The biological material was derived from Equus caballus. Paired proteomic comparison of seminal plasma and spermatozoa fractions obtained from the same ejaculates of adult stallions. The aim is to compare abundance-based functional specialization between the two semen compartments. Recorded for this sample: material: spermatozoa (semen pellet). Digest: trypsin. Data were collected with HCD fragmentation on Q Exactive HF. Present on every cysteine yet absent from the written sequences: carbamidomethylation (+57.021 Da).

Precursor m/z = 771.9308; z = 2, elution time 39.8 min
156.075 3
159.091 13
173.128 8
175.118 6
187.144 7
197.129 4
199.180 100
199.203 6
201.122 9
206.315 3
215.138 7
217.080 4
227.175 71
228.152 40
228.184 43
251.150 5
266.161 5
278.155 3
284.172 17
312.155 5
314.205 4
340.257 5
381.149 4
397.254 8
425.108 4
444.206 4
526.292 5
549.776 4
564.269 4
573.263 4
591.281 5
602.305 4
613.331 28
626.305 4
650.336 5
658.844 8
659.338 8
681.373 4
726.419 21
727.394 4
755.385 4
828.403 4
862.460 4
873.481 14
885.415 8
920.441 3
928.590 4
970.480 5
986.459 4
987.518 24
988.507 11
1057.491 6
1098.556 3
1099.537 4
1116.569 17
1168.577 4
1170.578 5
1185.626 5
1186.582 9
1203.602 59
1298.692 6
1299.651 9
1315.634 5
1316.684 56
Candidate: LILSENFLSELHK
Est. probability: 99%
Calculated mass: 1541.8453 Da; Mass error: +1.1 ppm; Bonds covered: 10 of 12; Protein: LRRC37A/B like protein 1 C-terminal domain-containing protein (LOC100063851, A0A9L0T5T2); Location: 1146-1158; Organism: Equus caballus; Residues whose order the peaks leave open: H12-K13
Peak identities: 284.172 is y2 +HK | 397.254 is y3 +L | 526.292 is y4 +E | 613.331 is y5 +S | 726.419 is y6 +L | 873.481 is y7 +F | 987.518 is y8 +N | 1116.569 is y9 +E | 1203.602 is y10 +S | 602.305 is y10^2 | 1316.684 is y11 +L | 658.844 is y11^2 | 227.175 is b2 +LI | 340.257 is b3 +L | 266.161 is y2-18 | 1098.556 is y9-18 | 1099.537 is y9-17 | 549.776 is y9-18^2 | 1186.582 is y10-17 | 1299.651 is y11-17 | 650.336 is y11-17^2 | 199.180 is a2 | 173.128 is int LS-28 | 201.122 is int LS | 217.080 is int SE | 251.150 is int LH | 314.205 is int ILS | 444.206 is int LSEN